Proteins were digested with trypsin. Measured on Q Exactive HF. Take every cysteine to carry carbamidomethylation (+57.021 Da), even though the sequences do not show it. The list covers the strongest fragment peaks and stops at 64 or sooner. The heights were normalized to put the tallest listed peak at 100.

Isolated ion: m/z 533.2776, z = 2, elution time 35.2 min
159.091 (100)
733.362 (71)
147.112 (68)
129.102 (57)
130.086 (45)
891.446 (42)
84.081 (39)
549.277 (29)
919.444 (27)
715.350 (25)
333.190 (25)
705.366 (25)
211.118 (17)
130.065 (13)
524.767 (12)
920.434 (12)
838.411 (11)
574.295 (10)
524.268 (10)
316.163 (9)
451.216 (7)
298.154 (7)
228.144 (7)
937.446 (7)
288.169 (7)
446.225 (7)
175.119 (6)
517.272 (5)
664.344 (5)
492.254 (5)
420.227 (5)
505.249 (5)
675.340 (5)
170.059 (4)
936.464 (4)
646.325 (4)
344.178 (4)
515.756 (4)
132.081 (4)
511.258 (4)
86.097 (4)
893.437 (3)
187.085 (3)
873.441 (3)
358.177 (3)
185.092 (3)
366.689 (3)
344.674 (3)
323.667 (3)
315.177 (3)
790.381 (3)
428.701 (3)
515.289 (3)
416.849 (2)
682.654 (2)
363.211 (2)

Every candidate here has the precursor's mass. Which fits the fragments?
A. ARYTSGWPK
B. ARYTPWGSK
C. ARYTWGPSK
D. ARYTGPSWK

Chosen: D (ARYTGPSWK). Number of matched b and y ions: 7 for A, 7 for B, 7 for C and 14 for D.

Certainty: 0.99
Peaks accounted for: 159.091 [imm(W)], 733.362 [b7], 147.112 [y1], 129.102 [y1-H2O], 130.086 [y1-NH3], 891.446 [a8], 84.081 [imm(K-NH3)], 549.277 [b5], 919.444 [b8], 715.350 [b7-H2O], 333.190 [y2], 705.366 [a7], 211.118 [b2-NH3], 524.767 [parent-NH3(2+)], 838.411 [y7], 574.295 [y5], 524.268 [parent-H2O(2+)], 316.163 [y2-NH3], 451.216 [b8-H2O(2+)], 228.144 [b2], 517.272 [y4], 492.254 [b4], 420.227 [y3], 675.340 [y6], 646.325 [b6], 358.177 [b7-H2O(2+)], 185.092 [internal-PS], 323.667 [b6(2+)], 363.211 [a3]